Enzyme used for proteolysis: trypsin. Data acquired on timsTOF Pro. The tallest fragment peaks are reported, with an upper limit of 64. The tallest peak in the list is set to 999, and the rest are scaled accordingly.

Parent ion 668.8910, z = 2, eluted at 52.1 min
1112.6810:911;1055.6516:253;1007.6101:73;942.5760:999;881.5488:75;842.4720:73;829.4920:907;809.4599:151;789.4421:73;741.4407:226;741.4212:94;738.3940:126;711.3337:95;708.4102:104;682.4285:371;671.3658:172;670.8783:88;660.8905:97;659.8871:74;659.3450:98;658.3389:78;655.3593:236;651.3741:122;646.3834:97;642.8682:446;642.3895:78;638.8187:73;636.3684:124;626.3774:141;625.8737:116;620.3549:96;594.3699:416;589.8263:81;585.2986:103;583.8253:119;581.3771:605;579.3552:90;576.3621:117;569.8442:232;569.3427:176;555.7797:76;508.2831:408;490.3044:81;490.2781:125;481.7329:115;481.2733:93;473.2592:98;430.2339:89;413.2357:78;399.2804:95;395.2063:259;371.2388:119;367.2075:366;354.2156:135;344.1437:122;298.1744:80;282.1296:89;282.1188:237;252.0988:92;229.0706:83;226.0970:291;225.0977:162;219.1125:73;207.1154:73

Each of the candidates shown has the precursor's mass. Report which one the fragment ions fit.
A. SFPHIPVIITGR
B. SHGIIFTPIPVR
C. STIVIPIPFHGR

Selected: B, SHGIIFTPIPVR. Count the b and y ions that match: 0 for A, 12 for B and 0 for C.

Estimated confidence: 99%
Labelled peaks:
mz,ion
225.0977,b2
282.1188,b3
354.2156,y3-17
367.2075,a4
371.2388,y3
395.2063,b4
490.2781,b5-18
508.2831,b5
581.3771,y5
655.3593,b6
659.8871,prec-18^2+
682.4285,y6
738.3940,b7-18
829.4920,y7
942.5760,y8
1055.6516,y9
1112.6810,y10